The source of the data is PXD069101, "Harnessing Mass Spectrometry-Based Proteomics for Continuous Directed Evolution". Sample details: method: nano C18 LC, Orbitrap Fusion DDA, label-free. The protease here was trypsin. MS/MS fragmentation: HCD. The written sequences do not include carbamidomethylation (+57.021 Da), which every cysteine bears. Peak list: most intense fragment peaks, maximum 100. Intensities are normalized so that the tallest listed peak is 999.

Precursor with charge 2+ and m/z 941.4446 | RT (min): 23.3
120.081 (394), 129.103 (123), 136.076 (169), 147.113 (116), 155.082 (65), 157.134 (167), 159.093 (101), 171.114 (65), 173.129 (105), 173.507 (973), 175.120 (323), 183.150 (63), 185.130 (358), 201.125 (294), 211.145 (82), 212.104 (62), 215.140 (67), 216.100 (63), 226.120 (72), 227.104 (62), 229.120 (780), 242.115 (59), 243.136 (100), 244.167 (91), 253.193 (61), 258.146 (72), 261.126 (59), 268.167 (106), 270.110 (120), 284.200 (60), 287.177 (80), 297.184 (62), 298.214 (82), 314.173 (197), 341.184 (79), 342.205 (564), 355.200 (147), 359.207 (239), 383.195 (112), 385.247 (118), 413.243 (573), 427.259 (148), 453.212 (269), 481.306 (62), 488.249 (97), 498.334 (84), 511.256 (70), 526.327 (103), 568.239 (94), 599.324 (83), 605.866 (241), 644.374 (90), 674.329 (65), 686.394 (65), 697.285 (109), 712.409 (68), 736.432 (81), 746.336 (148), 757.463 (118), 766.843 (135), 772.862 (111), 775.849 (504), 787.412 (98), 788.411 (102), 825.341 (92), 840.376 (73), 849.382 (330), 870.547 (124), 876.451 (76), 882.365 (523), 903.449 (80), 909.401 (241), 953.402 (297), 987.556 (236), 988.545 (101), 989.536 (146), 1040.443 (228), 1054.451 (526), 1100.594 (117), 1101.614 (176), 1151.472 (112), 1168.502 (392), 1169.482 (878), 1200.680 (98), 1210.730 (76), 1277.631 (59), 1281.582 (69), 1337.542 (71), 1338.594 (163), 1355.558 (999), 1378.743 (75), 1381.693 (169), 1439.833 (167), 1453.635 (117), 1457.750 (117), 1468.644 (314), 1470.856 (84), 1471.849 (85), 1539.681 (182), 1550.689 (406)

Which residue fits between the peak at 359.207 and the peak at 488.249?
The distance between the peaks is 129.042, which fits the residue mass of glutamate (E), 129.043.

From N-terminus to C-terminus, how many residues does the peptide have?
Residue count: 16.

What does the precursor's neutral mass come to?
The value is 1880.875 Da, the product of (m/z − 1.00728) and 2.

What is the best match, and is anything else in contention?
LAFPDGIQMYEEEPSR [high]

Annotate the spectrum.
{"immonium F": 120.08, "immonium Y": 136.08, "a2": 157.13, "y1": 175.12, "b2": 185.13, "internal PDG": 270.11, "y3": 359.21, "internal PDGI": 383.20, "y4": 488.25, "internal PDGIQ": 511.26, "y6": 746.34, "y13-H2O 2+": 766.84, "y13 2+": 775.85, "y14-H2O 2+": 840.38, "y14 2+": 849.38, "y7": 909.40, "y8": 1040.44, "y9-NH3": 1151.47, "y9": 1168.50, "y10": 1281.58, "y12": 1453.64, "y13": 1550.69}
Apparently also in the isolation window: VELALWDTAGQEDYDR/2 at m/z 940.94, with b2 229.12, b3 342.21, b4 413.24, y3 453.21, b5 526.33, y4 568.24, y5 697.29, b6 712.41, y6 825.34, y7 882.37, y8 953.40, y9 1054.45, y10 1169.48, y11 1355.56, y12 1468.64, y13 1539.68